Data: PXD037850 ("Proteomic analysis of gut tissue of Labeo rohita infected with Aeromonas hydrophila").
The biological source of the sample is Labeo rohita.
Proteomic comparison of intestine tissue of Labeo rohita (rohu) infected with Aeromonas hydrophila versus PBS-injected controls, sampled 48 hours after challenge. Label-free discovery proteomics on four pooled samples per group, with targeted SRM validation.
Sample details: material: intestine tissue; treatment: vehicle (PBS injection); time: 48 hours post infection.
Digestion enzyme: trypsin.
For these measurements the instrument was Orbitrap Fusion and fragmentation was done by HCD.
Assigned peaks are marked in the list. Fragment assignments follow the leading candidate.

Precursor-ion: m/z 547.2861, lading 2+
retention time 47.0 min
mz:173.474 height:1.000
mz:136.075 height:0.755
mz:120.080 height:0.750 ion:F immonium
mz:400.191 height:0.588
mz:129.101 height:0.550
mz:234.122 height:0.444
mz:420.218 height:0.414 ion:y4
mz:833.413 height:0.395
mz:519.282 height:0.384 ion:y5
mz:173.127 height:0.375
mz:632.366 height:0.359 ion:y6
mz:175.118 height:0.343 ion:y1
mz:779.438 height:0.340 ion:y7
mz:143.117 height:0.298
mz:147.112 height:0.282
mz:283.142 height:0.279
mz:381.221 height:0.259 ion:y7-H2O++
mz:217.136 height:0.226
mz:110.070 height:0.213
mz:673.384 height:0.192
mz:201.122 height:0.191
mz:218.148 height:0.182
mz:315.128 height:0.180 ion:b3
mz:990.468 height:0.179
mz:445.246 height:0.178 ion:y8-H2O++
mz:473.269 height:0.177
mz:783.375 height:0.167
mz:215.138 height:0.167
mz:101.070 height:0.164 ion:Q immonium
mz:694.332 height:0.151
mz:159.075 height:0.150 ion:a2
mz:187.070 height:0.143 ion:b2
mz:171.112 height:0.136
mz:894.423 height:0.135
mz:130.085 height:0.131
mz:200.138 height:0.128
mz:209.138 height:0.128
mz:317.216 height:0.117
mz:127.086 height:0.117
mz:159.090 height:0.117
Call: GEQFLVGTSR
Confidence in the match: confident
Molecular formula: C47H76N14O16 | Calculated monoisotopic mass: 1092.5564 Da | Precursor error: +1.2 ppm | Backbone bonds with an ion: 6 of 9 | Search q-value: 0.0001 | Observed mass: 1092.558 Da | Order taken from the database: G1-E2, G7-S9